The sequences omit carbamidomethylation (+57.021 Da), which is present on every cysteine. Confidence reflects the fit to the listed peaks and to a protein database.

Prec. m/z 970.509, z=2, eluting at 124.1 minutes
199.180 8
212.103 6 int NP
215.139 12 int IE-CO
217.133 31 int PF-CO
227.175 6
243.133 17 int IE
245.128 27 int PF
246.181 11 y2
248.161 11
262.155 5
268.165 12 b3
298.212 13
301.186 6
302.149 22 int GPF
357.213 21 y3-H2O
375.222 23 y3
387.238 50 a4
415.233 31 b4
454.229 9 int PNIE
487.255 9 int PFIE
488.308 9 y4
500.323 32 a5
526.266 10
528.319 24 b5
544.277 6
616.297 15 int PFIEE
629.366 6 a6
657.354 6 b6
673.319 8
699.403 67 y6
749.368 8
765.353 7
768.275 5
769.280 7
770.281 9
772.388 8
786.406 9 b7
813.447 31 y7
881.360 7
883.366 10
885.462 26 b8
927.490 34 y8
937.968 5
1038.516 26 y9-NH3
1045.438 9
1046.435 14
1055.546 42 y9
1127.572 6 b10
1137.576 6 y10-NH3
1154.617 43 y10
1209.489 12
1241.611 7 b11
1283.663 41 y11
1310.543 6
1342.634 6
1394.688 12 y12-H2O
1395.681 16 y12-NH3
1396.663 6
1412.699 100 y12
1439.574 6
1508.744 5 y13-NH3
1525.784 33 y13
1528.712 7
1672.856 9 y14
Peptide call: LGPFIEEVQNNPNIEVK
Chance of being right: 99%
PTMs: none
Chemical formula: C87H138N22O28
Share of listed intensity explained: 81%
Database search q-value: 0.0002
Protein: Heterodisulfide reductase subunit A (hdrA, O66715)
Residues: 60-76
Observed mass: 1939.003 Da
Order not fixed by the main ion series: L1-P3, P12-N13, V16-K17

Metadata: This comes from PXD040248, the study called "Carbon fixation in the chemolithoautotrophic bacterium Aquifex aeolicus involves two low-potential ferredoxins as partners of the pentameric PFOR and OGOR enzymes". The sample originates from Aquifex aeolicus. Conditions of this sample: strain: VF5; material: cells; medium: SME mineral medium with thiosulfate under H2/CO2; time: late exponential phase; extract: total protein extract (5% SDS), S-Trap digestion. The proteins underwent trypsin digestion. Instrument used: Q Exactive. Fragmentation used: HCD.